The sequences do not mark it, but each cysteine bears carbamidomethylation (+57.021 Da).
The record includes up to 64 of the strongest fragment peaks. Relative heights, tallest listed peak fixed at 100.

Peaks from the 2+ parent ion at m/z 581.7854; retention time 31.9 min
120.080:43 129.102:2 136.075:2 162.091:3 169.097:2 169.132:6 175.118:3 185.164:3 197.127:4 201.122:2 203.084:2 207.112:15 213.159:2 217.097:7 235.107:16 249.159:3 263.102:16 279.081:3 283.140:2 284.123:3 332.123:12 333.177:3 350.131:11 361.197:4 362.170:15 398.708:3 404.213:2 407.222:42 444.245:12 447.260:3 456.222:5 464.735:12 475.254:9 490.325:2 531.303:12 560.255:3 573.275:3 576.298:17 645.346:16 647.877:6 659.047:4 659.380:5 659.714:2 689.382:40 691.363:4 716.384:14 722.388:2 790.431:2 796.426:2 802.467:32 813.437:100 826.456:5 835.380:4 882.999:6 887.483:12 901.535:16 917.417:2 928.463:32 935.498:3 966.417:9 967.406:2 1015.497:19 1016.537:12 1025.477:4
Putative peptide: FSDPANGLWR
Match probability: 99%
Competing matches: n/a
PTMs: none
Error: -0.4 ppm
Intensity explained: 57%
Bond coverage: 8 of 9
Protein: Acetate--CoA ligase (acsA2, A0A0D8FRT3)
Organism: Ferrimicrobium acidiphilum
Marked peaks: 120.08 [imm F], 169.10 [int. PA], 175.12 [y1], 207.11 [a2], 217.10 [b2-H2O], 235.11 [b2], 283.14 [int. PAN], 284.12 [int. DPA], 332.12 [b3-H2O], 350.13 [b3], 361.20 [y2], 398.71 [y7-NH3^2], 407.22 [y7^2], 456.22 [y8-NH3^2], 464.74 [y8^2], 531.30 [y4], 573.28 [prec-NH3^2], 645.35 [y5], 716.38 [y6], 813.44 [y7], 928.46 [y8], 1015.50 [y9]

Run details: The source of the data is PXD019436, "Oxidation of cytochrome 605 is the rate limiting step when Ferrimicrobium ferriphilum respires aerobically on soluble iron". Derived from Ferrimicrobium acidiphilum DSM 19497. The enzyme used for digestion was trypsin. The spectra come from Orbitrap Fusion, and fragmentation was by HCD.